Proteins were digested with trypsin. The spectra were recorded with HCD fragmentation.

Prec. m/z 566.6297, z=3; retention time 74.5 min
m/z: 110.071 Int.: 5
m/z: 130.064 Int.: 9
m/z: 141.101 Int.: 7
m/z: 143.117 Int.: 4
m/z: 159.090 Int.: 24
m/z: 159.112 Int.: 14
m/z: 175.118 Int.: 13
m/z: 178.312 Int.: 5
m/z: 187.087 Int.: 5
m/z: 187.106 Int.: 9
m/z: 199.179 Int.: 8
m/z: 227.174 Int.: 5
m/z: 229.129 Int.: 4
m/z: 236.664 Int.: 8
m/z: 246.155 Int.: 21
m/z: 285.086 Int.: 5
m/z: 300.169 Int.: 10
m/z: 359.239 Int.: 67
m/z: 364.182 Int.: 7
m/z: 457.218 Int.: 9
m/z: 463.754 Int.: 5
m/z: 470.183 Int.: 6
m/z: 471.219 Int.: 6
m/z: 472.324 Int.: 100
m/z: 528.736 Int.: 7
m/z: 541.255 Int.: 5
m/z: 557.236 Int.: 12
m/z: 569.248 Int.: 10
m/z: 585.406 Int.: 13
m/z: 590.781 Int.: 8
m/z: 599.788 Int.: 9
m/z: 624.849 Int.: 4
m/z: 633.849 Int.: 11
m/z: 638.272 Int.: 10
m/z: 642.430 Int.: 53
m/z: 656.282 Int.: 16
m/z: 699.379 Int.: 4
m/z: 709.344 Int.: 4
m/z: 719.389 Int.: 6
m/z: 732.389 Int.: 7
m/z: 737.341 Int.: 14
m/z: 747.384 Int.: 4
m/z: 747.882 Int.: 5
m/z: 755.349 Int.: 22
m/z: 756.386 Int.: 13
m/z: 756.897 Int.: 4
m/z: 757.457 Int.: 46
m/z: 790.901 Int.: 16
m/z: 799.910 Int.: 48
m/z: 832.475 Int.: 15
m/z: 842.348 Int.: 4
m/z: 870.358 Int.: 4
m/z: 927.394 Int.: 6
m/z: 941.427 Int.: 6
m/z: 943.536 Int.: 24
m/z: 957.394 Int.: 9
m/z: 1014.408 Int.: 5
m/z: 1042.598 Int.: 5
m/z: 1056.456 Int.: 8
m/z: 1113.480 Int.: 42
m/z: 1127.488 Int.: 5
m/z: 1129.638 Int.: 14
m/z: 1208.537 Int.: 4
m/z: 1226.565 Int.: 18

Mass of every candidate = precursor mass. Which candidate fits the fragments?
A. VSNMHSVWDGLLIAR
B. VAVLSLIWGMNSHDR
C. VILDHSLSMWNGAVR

Candidate A.

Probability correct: 0.99
Peak identities: 110.07 immonium H, 159.09 immonium W, 159.11 a2, 175.12 y1, 187.11 b2, 199.18 int LL-CO, 227.17 int LL, 229.13 y2-NH3, 236.66 y4^2, 246.16 y2, 359.24 y3, 463.75 y8-NH3^2, 470.18 int SNMH, 471.22 b8^2, 472.32 y4, 528.74 b9^2, 541.26 a5, 557.24 b10^2, 569.25 b5, 585.41 y5, 624.85 y11-H2O^2, 633.85 y11^2, 638.27 b6-H2O, 642.43 y6, 656.28 b6, 699.38 y12^2, 737.34 b7-H2O, 747.38 y13-H2O^2, 747.88 y13-NH3^2, 755.35 b7, 756.39 y13^2, 757.46 y7, 790.90 y14-H2O^2, 799.91 y14^2, 941.43 b8, 943.54 y8, 1042.60 y9, 1056.46 b9, 1113.48 b10, 1129.64 y10, 1208.54 b11-H2O, 1226.57 b11